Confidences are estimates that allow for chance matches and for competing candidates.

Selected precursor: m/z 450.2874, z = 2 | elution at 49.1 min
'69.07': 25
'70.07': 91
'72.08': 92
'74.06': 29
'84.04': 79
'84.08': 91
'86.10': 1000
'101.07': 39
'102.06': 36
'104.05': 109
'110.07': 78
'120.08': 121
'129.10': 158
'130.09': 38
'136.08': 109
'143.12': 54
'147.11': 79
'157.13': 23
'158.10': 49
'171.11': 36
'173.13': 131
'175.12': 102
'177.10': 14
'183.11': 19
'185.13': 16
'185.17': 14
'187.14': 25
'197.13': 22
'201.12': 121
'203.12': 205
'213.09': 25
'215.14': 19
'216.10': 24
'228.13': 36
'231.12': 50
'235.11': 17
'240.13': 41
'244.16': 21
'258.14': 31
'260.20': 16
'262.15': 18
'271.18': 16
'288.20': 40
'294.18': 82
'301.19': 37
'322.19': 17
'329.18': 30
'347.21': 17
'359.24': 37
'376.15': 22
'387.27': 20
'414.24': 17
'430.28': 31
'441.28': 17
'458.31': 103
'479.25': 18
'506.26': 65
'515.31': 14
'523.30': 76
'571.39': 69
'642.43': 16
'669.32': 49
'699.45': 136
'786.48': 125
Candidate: ISGAIAVLR (secure)
Modified residues: none
Calculated monoisotopic mass: 898.5600 Da
Error: +0.3 ppm
Backbone bonds with an ion: 8 of 8
Precursor neutral mass: 898.560 Da
Order not shown by the fragments: none
Annotated peaks:
* 72.08 = imm(V)
* 86.10 = imm(L/I)
* 143.12 = int AV-28
* 157.13 = int AI-28
* 171.11 = int AV
* 173.13 = a(2)
* 175.12 = y(1)
* 183.11 = b(2)-18
* 185.13 = int AI
* 201.12 = b(2)
* 216.10 = int SGA
* 240.13 = b(3)-18
* 258.14 = b(3)
* 271.18 = y(2)-17
* 288.20 = y(2)
* 301.19 = a(4)
* 329.18 = b(4)
* 387.27 = y(3)
* 458.31 = y(4)
* 571.39 = y(5)
* 642.43 = y(6)
* 699.45 = y(7)
* 786.48 = y(8)

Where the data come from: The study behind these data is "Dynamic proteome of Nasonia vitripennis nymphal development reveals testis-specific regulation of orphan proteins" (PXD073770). Source species: Nasonia vitripennis. Proteins were proteolysed with trypsin. Run on Q Exactive HF.